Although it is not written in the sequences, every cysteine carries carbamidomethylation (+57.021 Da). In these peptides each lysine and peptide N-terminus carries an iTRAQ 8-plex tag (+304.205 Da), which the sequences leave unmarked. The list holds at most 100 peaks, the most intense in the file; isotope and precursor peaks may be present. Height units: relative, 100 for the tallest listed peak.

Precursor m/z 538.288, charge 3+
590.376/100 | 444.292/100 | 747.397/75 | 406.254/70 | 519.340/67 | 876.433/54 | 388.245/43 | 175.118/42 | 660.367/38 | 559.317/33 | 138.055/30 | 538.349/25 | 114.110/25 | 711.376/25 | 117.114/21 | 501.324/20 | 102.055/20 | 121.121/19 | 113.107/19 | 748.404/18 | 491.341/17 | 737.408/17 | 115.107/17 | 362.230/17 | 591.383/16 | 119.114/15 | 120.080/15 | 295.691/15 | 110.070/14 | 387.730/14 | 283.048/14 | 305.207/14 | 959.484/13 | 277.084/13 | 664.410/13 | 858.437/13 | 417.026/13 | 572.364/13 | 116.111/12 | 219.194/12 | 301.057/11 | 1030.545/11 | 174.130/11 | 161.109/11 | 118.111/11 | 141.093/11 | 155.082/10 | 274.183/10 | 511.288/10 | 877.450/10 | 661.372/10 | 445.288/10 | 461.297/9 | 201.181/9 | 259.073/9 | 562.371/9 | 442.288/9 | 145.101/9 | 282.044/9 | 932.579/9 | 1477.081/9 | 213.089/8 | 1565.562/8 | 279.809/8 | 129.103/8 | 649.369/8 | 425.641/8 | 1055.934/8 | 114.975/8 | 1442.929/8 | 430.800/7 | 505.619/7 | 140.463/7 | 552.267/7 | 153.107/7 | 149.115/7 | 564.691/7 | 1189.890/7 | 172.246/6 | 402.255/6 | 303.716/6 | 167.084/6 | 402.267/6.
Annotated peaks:
- y1+, 175.118
- y2+, 274.183
- y4+, 444.292
- y5+, 559.317
- y6+, 660.367
- y7+, 747.397
- y8+, 876.433
- b1+, 406.254
- b2+, 519.340
- b3+, 590.376
- b4+, 737.408
- y8-H2O+, 858.437
- y9-CH4SO+, 959.484
- b2-H2O+, 501.324
- b3-H2O+, 572.364
- a2+, 491.341
- a3+, 562.371
- internal M(ox)E-H2O, 259.073
- internal M(ox)E, 277.084
- imm E, 102.055
- intact tag, 305.207
- tag reporter, 113.107
- tag reporter, 114.110
- tag reporter, 115.107
- tag reporter, 116.111
- tag reporter, 117.114
- tag reporter, 118.111
- tag reporter, 119.114
- tag reporter, 121.121
- y4+ isotope, 445.288
- b3+ isotope, 591.383
- y6+ isotope, 661.372
- y7+ isotope, 748.404
- y8+ isotope, 877.450
Potential peptides:
- TIAM(ox)ESTDGLVR, probability 0.99
Modified residues: oxidation on M4; Monoisotopic mass: 1611.8445 Da; Share of listed intensity explained: 63%; Bonds covered: 10 of 11; Order taken from the database: G9-L10

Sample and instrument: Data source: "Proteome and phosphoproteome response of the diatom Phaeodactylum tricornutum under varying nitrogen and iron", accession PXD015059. The sample analysed here came from Phaeodactylum tricornutum. Conditions of this sample: material: cells; fraction: fraction 2. Instrument for these spectra: LTQ Orbitrap Velos.